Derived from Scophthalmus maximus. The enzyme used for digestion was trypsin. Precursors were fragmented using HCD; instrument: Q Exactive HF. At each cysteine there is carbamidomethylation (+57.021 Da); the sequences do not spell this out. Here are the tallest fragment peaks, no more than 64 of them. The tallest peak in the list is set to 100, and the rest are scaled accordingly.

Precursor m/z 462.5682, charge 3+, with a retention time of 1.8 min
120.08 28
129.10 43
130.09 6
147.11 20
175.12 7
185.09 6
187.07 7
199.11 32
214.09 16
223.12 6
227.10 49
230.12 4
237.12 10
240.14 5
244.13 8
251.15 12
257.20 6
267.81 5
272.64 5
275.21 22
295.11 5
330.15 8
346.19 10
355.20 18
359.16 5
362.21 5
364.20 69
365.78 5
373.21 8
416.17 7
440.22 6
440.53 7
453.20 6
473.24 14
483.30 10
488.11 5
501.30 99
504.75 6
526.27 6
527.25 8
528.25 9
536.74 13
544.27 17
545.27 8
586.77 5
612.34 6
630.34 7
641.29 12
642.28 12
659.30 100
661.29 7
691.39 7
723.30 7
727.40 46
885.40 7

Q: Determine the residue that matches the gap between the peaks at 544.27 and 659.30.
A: With a residue mass of 115.03, aspartate (D) matches the gap of 115.03.

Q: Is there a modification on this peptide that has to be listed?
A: No modification to report.

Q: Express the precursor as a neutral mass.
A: That works out to 1384.683 Da: (m/z − 1.00728) × 3.

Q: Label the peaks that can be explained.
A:
y1 +K: 147.11
y2 +K: 275.21
y4 +PE: 501.30
y4^2: 251.15
y5 +E: 630.34
y6 +P: 727.40
y6^2: 364.20
b2 +KD: 244.13
b4 +TQ: 473.24
b4^2: 237.12
b5 +A: 544.27
b5^2: 272.64
b6 +D: 659.30
b6^2: 330.15
b8 +PE: 885.40
y1-18: 129.10
y1-17: 130.09
y2-18: 257.20
y4-18: 483.30
y5-18: 612.34
y6-18^2: 355.20
b2-17: 227.10
b5-18: 526.27
b5-17: 527.25
b6-18: 641.29
b6-17: 642.28
internal-AD: 187.07
internal-TQ: 230.12
internal-DTQA: 416.17

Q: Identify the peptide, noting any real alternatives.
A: KDTQADPEPEKK, 99%

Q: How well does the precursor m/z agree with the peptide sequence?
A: The expected m/z is 462.5684, making the error -0.5 ppm.

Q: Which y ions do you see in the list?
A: y1, y2, y4, y5 and y6.